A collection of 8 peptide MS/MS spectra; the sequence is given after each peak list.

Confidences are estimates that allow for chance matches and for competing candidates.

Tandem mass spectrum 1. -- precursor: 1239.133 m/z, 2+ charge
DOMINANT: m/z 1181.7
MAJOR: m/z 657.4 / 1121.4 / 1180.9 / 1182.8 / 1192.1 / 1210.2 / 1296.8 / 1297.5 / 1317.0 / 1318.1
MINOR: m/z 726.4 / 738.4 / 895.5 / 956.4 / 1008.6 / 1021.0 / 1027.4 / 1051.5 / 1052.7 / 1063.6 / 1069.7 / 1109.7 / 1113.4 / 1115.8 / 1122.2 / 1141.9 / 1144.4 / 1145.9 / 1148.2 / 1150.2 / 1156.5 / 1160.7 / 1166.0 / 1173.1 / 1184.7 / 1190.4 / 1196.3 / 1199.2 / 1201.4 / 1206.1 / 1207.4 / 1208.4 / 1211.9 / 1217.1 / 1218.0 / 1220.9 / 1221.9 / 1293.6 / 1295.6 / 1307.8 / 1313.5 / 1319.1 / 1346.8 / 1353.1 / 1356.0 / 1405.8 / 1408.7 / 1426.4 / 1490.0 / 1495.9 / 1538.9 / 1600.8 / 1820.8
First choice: (tmtpro)-AGSEVEWTEDLALDLGPQSR (fairly high, 90%)
Protein's organism: Homo sapiens | Measured neutral mass: 2476.251 Da
Matched peaks:
* 657.4 = y(6)+
* 1295.6 = y(12)-H2O+
* 1820.8 = b(14)+
* 1051.5 = y(19)++ or y(10)-H2O+
* 1408.7 = b(10)+
* 1069.7 = y(10)+
* 1600.8 = y(14)+
* 1063.6 = b(7)+
* 1313.5 = y(12)+
* 1184.7 = y(11)+
* 1293.6 = b(9)+
* 956.4 = y(9)+

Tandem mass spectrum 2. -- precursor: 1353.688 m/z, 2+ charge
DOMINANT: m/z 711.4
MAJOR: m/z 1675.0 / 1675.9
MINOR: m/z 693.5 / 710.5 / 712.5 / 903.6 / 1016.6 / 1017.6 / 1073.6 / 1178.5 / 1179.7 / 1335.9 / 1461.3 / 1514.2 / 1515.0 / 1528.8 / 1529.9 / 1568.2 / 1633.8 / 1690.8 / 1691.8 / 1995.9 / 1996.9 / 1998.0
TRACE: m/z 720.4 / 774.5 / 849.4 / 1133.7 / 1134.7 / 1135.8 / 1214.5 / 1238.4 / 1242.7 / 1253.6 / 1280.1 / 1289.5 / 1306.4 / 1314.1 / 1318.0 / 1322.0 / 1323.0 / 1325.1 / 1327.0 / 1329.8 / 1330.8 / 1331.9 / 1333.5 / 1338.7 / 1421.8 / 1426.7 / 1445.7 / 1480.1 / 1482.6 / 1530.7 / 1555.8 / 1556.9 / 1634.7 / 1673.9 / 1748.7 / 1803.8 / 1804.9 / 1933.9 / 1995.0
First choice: (tmtpro)-AGVLEELGPWGDSLEETGAATGSR (fairly high, 90%)
Protein's organism: Homo sapiens | Measured neutral mass: 2705.361 Da
Matched peaks:
* 1178.5 = y(12)+
* 1528.8 = b(12)+
* 1690.8 = y(17)+
* 1016.6 = b(7)+
* 903.6 = b(6)+
* 1529.9 = b(12)+ iso1
* 1179.7 = y(12)+ iso1
* 1073.6 = b(8)+
* 1633.8 = y(16)+
* 1634.7 = y(16)+ iso1
* 1803.8 = y(18)+
* 1804.9 = y(18)+ iso1
* 1333.5 = y(14)-NH3+
* 774.5 = b(5)+
* 849.4 = y(9)+
* 1338.7 = b(10)-H2O+
* 720.4 = y(8)+

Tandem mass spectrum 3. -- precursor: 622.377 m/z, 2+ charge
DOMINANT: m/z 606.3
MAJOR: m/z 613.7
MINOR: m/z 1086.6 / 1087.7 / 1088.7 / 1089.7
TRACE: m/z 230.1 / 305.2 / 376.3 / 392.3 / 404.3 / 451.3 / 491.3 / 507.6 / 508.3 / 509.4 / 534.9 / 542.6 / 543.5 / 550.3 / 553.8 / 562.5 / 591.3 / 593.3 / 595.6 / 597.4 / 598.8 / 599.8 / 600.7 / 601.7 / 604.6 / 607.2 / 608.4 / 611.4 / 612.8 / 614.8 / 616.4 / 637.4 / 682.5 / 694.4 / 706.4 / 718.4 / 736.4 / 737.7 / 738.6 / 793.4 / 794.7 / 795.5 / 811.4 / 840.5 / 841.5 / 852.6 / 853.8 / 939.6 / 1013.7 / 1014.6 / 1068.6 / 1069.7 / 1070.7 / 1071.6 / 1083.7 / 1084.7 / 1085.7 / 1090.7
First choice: (tmtpro)-SGTSVGK(tmtpro) (fairly high, 90%)
Protein's organism: Homo sapiens | Measured neutral mass: 1242.739 Da
Matched peaks:
* 613.7 = precursor-H2O++
* 508.3 = y(2)+
* 852.6 = y(6)+
* 451.3 = y(1)+
* 392.3 = b(1)+
* 736.4 = b(5)+
* 793.4 = b(6)+
* 550.3 = b(3)+
* 694.4 = y(4)+
* 509.4 = y(2)+ iso1
* 853.8 = y(6)+ iso1

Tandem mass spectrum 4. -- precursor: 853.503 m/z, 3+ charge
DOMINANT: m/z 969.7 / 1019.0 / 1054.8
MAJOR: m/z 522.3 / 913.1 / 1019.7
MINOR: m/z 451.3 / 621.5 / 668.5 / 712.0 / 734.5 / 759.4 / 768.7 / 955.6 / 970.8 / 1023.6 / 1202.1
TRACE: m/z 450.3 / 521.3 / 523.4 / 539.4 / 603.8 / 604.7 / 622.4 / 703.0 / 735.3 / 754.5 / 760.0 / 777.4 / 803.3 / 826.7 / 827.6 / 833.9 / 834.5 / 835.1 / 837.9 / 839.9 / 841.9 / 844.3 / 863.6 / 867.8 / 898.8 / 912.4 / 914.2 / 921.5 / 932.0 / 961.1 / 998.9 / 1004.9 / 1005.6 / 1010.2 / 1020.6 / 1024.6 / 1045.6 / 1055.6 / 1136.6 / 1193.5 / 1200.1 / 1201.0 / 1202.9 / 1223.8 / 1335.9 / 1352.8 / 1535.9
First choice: (tmtpro)-K(tmtpro)NILEESLC(cam)ELVAK(tmtpro) (high, 99%)
Protein's organism: Homo sapiens | Measured neutral mass: 2557.487 Da
Matched peaks:
* 969.7 = b(11)++
* 1019.0 = b(12)++
* 1054.8 = b(13)++
* 913.1 = b(10)++
* 522.3 = y(2)+
* 451.3 = y(1)+
* 621.5 = y(3)+
* 768.7 = b(8)++
* 668.5 = b(6)++ or y(9)-NH3++
* 712.0 = b(7)++
* 734.5 = y(4)+
* 759.4 = b(8)-H2O++
* 1023.6 = y(6)+
* 523.4 = y(2)+ iso1
* 622.4 = y(3)+ iso1
* 863.6 = y(5)+
* 703.0 = b(7)-H2O++
* 1005.6 = y(6)-H2O+
* 1024.6 = y(6)+ iso1
* 1223.8 = y(8)+
* 1136.6 = y(7)+
* 539.4 = b(4)++
* 1335.9 = b(6)+
* 735.3 = y(4)+ iso1
* 1535.9 = b(8)+
* 1352.8 = y(9)+

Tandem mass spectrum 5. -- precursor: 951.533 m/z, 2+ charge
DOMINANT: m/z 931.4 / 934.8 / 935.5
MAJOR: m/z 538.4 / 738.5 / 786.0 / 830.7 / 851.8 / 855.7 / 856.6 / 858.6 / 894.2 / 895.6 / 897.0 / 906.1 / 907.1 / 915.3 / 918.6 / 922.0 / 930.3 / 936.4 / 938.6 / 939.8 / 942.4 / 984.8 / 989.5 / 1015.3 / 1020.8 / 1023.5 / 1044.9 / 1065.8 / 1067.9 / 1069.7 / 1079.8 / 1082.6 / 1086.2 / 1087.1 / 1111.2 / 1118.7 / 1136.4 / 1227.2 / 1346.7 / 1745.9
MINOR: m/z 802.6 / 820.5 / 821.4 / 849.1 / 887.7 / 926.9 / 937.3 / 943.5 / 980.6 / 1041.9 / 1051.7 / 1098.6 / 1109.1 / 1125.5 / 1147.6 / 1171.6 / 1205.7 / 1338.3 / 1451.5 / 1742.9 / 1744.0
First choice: (tmtpro)-WETVC(cam)ALSISK(tmtpro) (fairly high, 90%)
Protein's organism: Homo sapiens | Measured neutral mass: 1901.051 Da
Matched peaks:
* 942.4 = precursor-H2O++
* 1082.6 = y(7)+
* 738.5 = y(4)+
* 538.4 = y(2)+
* 851.8 = y(5)+
* 1051.7 = b(6)+
* 820.5 = b(4)+
* 980.6 = b(5)+
* 802.6 = b(4)-H2O+

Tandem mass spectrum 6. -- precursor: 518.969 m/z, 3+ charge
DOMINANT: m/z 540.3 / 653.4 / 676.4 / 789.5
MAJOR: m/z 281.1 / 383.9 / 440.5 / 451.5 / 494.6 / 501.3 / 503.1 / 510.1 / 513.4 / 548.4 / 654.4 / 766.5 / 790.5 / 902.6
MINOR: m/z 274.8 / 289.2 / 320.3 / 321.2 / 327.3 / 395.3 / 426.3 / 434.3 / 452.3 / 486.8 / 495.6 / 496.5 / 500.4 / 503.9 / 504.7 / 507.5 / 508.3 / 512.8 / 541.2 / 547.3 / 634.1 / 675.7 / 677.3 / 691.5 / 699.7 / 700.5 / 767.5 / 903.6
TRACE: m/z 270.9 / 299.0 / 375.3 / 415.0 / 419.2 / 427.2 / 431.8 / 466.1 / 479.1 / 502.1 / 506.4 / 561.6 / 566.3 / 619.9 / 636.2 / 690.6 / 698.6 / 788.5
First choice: (tmtpro)-ELEIIINHNR (high, 99%)
Protein's organism: Homo sapiens | Measured neutral mass: 1553.885 Da
Matched peaks:
* 789.5 = b(4)+
* 653.4 = y(5)+
* 676.4 = b(3)+
* 540.3 = y(4)+
* 513.4 = precursor-H2O+++
* 440.5 = y(7)++
* 766.5 = y(6)+
* 902.6 = b(5)+
* 654.4 = y(5)+ iso1
* 383.9 = y(6)++
* 790.5 = b(4)+ iso1
* 426.3 = y(3)+
* 677.3 = b(3)+ iso1
* 327.3 = y(5)++
* 541.2 = y(4)+ iso1
* 634.1 = b(8)++
* 289.2 = y(2)+
* 547.3 = b(2)+
* 903.6 = b(5)+ iso1
* 767.5 = y(6)+ iso1
* 434.3 = b(1)+
* 270.9 = y(4)++
* 561.6 = y(9)++
* 427.2 = y(3)+ iso1

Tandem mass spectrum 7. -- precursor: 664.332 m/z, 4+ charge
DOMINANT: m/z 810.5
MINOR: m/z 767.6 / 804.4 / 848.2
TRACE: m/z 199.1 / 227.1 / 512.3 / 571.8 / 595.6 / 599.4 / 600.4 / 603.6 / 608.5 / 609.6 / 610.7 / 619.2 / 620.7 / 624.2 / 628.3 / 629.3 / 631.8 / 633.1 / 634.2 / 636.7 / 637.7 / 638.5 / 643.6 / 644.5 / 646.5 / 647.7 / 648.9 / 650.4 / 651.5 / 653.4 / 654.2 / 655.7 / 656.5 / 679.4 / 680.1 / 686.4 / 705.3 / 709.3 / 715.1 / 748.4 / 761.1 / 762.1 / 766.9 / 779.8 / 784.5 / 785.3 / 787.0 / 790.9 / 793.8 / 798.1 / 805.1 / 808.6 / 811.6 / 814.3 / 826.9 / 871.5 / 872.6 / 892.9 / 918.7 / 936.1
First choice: (tmtpro)-LLEGEDAHLSSQQASGQSYSSR (fairly high, 90%)
Protein's organism: Homo sapiens | Measured neutral mass: 2653.299 Da
Matched peaks:
* 767.6 = y(7)-NH3+
* 599.4 = y(5)+
* 512.3 = y(4)+
* 871.5 = y(8)+
* 784.5 = y(7)+
* 600.4 = y(5)+ iso1
* 872.6 = y(8)+ iso1
* 936.1 = b(15)++

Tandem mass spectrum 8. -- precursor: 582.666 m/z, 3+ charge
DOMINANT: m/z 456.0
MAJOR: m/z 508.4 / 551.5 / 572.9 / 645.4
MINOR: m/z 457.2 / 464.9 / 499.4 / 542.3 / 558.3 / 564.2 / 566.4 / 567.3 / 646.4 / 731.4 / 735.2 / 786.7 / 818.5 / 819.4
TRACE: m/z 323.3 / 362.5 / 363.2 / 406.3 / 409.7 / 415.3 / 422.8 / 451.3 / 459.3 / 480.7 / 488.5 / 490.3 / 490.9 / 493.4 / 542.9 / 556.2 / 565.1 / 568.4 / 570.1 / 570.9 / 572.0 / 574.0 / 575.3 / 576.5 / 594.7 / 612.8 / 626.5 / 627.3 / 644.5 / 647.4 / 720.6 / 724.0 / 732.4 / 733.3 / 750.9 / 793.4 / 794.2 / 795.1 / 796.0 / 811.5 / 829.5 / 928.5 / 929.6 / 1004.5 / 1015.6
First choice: (tmtpro)-GPVSPSVSFQPLAR (high, 99%)
Protein's organism: Homo sapiens | Measured neutral mass: 1744.976 Da
Matched peaks:
* 456.0 = b(7)-H2O++
* 551.5 = y(10)++
* 645.4 = b(4)+
* 572.9 = b(9)-H2O++
* 508.4 = b(8)++
* 818.5 = y(7)+
* 731.4 = y(6)+
* 646.4 = b(4)+ iso1
* 464.9 = b(7)++
* 558.3 = b(3)+
* 819.4 = y(7)+ iso1
* 499.4 = b(8)-H2O++
* 542.3 = y(10)-H2O++
* 567.3 = y(5)-NH3+
* 786.7 = b(13)++
* 732.4 = y(6)+ iso1
* 928.5 = b(7)+
* 627.3 = b(4)-H2O+
* 644.5 = y(12)++
* 750.9 = b(12)++
* 1015.6 = b(8)+
* 929.6 = b(7)+ iso1
* 568.4 = y(5)-NH3+ iso1
* 829.5 = b(6)+
* 1004.5 = y(9)+

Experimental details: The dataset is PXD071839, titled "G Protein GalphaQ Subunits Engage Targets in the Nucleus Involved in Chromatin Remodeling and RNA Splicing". The specimen is from Homo sapiens. Proximity labeling screen to identify signaling partners of the G protein alpha subunit Galphaq in HEK293A cells using TurboID fused to wild-type or constitutively active (Q209L) Galphaq, with a plasma membrane-targeted TurboID-CaaX as a non-specific control, each in triplicate. Biotinylated proteins were captured by streptavidin and quantified by TMT10plex multiplexed LC-MS/MS. Sample details: strain: HEK293A; material: cells; extract: streptavidin pulldown of biotinylated proteins; multiplexed conditions: Galphaq(Q209L)-TurboID, Galphaq(wild type)-TurboID, TurboID-CaaX control. The enzyme used for digestion was trypsin. These are CID spectra acquired on Orbitrap Fusion. Fragment tolerance: 0.5 m/z.